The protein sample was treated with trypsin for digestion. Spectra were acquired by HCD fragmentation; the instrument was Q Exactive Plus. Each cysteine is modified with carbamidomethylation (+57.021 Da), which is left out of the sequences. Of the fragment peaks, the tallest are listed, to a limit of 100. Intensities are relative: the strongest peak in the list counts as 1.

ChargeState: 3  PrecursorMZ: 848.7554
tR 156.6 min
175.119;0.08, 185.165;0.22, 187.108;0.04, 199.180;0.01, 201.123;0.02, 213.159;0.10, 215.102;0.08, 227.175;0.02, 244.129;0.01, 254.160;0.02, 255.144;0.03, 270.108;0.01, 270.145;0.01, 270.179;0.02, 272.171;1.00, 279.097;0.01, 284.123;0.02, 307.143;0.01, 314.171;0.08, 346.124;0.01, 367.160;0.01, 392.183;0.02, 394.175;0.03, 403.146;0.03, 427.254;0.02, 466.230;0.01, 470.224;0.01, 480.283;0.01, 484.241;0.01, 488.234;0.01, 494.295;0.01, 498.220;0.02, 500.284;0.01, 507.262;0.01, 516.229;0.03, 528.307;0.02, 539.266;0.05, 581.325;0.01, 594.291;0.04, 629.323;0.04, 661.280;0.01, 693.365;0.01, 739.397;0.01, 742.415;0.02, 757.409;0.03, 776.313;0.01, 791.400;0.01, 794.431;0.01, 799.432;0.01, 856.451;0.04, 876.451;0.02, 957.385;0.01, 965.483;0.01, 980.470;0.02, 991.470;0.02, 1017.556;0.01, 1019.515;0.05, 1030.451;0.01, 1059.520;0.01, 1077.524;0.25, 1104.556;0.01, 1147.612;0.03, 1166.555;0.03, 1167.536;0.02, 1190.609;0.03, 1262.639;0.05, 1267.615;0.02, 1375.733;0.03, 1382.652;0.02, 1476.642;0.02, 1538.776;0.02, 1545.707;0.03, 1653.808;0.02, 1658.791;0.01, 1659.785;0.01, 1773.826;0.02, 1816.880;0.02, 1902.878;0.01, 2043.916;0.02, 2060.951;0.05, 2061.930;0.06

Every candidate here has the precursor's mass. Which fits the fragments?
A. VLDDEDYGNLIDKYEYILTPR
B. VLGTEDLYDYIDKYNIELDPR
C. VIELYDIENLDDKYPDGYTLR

Pick B, VLGTEDLYDYIDKYNIELDPR.

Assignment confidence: confident
Fragment assignments:
* 175.119 = y1
* 272.171 = y2
* 500.284 = y4
* 629.323 = y5
* 742.415 = y6
* 856.451 = y7
* 1019.515 = y8
* 1147.612 = y9
* 1262.639 = y10
* 1375.733 = y11
* 1538.776 = y12
* 1653.808 = y13
* 1816.880 = y14
* 965.483 = y15^2+
* 1166.555 = y19^2+
* 213.159 = b2
* 270.179 = b3
* 254.160 = y2-H2O
* 255.144 = y2-NH3
* 185.165 = a2
* 244.129 = DK internal
* 279.097 = YD internal
* 346.124 = TED internal
* 392.183 = DLY internal
* 403.146 = GTED internal